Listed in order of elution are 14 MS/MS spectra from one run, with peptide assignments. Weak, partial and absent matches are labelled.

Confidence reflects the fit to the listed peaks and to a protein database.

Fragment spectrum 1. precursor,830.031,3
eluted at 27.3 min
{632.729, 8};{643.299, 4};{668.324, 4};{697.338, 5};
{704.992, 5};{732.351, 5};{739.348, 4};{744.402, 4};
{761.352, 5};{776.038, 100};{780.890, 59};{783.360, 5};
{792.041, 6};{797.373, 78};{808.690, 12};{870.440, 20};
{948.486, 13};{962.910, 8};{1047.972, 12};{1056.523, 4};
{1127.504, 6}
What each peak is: none
Best hit: no peptide assigned

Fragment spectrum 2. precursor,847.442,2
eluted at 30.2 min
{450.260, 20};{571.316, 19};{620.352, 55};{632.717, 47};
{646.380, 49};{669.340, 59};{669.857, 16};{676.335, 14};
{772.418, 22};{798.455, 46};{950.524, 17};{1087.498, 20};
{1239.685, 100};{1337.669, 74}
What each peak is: y4 at 450.260, y6 at 646.380, y12 at 1337.669, y12 2+ at 669.340, y8-H3PO4 at 772.418, y12-H3PO4 at 1239.685, y12-H3PO4 2+ at 620.352, b10-H3PO4 at 950.524, p-H3PO4 2+ at 798.455
Best hit: VGSLPLEKGS(+79.97)PVTTTK
Probability correct: 90%
Protein: G protein-regulated inducer of neurite outgrowth 1 (GPRIN1, Q7Z2K8)
Residues: 606-621
Species: Homo sapiens
Stretches of unproven order: V1-L4, P5-S10, P11-V12, T13-K16

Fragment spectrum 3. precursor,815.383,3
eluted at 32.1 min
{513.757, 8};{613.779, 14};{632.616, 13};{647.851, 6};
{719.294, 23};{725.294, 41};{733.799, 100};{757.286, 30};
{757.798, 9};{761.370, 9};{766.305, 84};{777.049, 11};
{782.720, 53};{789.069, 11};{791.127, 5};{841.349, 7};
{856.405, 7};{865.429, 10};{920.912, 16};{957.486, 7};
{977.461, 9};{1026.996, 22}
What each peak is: none
Best hit: no peptide assigned

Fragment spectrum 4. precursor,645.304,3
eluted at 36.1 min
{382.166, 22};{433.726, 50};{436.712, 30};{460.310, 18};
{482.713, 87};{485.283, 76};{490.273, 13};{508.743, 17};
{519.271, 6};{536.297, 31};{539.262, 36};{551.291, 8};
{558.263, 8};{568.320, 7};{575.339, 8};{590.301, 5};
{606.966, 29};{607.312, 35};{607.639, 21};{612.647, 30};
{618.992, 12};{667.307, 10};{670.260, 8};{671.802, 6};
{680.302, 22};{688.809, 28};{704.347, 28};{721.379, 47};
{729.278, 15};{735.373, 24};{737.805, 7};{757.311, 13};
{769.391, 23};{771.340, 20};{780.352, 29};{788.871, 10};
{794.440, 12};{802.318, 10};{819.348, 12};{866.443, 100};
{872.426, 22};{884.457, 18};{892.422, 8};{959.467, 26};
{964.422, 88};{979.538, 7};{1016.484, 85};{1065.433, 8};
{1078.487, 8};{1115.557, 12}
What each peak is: none
Best hit: unknown

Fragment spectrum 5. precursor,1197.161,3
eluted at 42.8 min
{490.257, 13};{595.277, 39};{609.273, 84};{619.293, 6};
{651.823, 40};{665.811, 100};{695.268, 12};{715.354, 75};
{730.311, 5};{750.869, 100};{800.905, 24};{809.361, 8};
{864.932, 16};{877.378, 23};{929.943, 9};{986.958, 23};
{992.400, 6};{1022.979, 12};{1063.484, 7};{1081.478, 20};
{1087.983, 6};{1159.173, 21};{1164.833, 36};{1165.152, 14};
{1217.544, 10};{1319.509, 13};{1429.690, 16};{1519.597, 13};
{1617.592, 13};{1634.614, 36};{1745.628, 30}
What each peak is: y7 at 992.400, y12 at 1617.592, b16 2+ at 929.943, b17 2+ at 986.958, y12-H3PO4 at 1519.597
Best hit: MFSQVPRTPASGC(+57.02)YYLNSMT(+79.97)PEGQEM(+15.99)Y(+79.97)LR
Probability correct: 50%
Other candidates: something else (50%)

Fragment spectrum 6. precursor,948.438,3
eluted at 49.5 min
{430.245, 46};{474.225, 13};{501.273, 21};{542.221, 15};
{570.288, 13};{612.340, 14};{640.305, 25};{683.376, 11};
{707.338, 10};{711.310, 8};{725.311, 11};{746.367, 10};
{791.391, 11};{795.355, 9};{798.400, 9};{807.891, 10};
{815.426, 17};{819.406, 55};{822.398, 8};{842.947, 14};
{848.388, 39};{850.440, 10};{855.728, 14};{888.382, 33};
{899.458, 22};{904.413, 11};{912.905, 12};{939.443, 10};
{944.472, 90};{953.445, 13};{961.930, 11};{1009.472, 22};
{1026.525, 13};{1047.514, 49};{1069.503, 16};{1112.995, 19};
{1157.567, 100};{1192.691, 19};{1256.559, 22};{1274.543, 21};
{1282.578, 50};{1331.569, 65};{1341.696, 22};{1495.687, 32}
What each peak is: none
Best hit: unknown

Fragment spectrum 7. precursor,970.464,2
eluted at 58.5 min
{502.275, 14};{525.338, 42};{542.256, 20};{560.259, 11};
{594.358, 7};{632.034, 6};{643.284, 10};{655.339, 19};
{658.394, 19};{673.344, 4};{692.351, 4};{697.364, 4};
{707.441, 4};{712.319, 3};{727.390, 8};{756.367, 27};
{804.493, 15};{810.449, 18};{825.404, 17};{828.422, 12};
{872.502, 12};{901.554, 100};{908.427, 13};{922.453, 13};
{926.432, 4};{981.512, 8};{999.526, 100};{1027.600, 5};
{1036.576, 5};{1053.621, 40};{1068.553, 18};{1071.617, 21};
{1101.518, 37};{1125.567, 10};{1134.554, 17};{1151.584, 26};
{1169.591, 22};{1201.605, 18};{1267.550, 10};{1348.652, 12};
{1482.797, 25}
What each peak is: y5 at 525.338, y6 at 692.351, y9 at 999.526, y11 at 1267.550, b7 at 560.259, b8 at 673.344, y6-H3PO4 at 594.358, y7-H3PO4 at 707.441, y8-H3PO4 at 804.493, y9-H3PO4 at 901.554, y9-H2O at 981.512, y10-H3PO4 at 1068.553, y11-H3PO4 at 1169.591, y18-NH3 2+ at 926.432, b7-H2O at 542.256, b8-H2O at 655.339, int. PPLS(+79.97)PA at 643.284
Best hit: ALSSGGSITS(+79.97)PPLS(+79.97)PALPK
Probability correct: 85%
Other candidates: something else (15%)
Protein: GRB10-interacting GYF protein 2 (GIGYF2, Q6Y7W6)
Residues: 17-35
Species: Homo sapiens
Stretches of unproven order: A1-S7, T9-S10, P11-L13, P15-K19

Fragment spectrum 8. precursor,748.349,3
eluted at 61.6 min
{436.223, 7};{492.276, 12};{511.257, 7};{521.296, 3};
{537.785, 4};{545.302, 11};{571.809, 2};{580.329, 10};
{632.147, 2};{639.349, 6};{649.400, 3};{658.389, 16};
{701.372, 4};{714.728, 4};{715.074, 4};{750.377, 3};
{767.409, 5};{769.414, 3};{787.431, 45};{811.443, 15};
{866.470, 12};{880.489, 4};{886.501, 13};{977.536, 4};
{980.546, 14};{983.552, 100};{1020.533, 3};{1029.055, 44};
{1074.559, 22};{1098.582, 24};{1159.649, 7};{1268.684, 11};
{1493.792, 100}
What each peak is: none
Best hit: unassigned

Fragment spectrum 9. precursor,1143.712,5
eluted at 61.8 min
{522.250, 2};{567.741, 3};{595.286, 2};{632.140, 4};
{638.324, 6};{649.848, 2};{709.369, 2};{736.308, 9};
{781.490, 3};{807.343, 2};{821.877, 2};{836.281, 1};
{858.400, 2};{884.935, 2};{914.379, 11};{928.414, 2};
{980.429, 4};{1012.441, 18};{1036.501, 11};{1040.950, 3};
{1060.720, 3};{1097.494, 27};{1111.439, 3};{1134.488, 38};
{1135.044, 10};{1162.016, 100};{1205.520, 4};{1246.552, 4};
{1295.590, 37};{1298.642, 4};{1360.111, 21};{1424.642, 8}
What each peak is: none
Best hit: no peptide assigned

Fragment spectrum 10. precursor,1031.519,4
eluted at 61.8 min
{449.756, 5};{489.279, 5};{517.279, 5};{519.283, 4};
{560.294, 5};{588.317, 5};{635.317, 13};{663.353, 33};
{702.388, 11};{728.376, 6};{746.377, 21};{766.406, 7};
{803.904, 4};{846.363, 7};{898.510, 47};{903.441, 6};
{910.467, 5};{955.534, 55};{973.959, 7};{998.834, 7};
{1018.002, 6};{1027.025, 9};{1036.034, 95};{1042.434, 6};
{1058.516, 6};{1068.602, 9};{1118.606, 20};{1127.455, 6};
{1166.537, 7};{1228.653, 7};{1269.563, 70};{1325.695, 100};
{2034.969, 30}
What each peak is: none
Best hit: not identified

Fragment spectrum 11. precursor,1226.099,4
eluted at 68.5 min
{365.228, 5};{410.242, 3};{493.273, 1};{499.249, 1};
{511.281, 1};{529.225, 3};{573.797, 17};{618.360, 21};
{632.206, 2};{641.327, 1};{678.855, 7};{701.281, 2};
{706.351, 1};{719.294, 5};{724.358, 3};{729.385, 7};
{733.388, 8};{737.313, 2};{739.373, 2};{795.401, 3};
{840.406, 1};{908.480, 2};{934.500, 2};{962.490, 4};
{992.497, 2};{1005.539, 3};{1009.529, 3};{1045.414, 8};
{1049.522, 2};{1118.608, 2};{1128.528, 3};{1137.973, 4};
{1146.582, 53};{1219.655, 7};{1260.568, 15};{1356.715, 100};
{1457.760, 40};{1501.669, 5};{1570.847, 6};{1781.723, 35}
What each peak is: none
Best hit: not identified

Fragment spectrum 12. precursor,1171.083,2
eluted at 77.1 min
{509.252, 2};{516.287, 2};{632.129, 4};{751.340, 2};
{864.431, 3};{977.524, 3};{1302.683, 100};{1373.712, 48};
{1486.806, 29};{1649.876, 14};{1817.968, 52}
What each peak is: y4 at 509.252, y6 at 751.340, y7 at 864.431, y8 at 977.524, y11 at 1302.683, y12 at 1373.712, y13 at 1486.806, y14 at 1649.876, y16 at 1817.968, int. PAYLA at 516.287
Best hit: SVVGT(+79.97)PAYLAPEVLLNQGYNR
Probability correct: 45%
Other candidates: S(+79.97)VVGTPAYLAPEVLLNQGYNR (45%)
Protein: Serine/threonine-protein kinase D2 (PRKD2, Q9BZL6)
Residues: 710-730
Species: Homo sapiens

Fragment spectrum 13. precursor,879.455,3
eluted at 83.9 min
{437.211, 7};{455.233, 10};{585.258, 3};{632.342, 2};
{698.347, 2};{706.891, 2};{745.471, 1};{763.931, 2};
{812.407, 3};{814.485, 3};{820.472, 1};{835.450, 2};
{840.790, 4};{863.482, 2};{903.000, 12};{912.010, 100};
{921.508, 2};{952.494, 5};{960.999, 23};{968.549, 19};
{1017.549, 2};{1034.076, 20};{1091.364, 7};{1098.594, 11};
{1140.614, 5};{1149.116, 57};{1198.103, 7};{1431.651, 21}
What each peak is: y6 at 745.471, y14 2+ at 812.407, y17 2+ at 960.999, y18 2+ at 1017.549, y21 2+ at 1198.103, y7-H3PO4 at 814.485, y13-H3PO4 2+ at 706.891, y16-H3PO4 2+ at 863.482, y17-H3PO4 2+ at 912.010, y17-NH3 2+ at 952.494, y18-H3PO4 2+ at 968.549, y19-H3PO4 2+ at 1034.076, y20-H3PO4 2+ at 1098.594, y21-H3PO4 2+ at 1149.116, b6-H2O at 698.347
Best hit: QLTEMLPSILNQLGADS(+79.97)LTSLRR
Probability correct: 65%
Other candidates: QLTEMLPSILNQLGADSLTS(+79.97)LRR (15%); QLTEMLPSILNQLGADSLT(+79.97)SLRR (10%)
Protein: Transcription factor BTF3 (BTF3, P20290)
Residues: 142-164
Species: Homo sapiens

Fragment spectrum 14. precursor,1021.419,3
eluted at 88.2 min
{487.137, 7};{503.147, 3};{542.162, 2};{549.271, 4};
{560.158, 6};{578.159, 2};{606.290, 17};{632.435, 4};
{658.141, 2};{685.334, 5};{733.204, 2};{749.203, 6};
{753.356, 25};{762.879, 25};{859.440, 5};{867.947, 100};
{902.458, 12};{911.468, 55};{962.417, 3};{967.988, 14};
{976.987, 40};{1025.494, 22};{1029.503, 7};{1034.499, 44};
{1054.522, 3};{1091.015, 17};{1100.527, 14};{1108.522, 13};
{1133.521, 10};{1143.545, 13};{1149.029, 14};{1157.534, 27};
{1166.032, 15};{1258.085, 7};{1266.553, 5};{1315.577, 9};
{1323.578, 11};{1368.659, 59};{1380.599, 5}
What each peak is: none
Best hit: no confident match

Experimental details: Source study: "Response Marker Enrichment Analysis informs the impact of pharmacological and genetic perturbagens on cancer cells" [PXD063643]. The sample was sourced from Homo sapiens. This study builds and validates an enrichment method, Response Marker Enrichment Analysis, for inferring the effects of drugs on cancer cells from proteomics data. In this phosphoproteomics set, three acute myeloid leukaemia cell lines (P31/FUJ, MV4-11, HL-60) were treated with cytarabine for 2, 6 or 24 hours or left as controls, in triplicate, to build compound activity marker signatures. Sample details: strain: MV4-11; material: acute myeloid leukaemia cell line cells; health: acute myeloid leukaemia; treatment: cytarabine; dose: 2 µM; time: 2 h; extract: phosphopeptide enrichment (TiO2). Digestion was done with trypsin. Mass spectrometer: Q Exactive.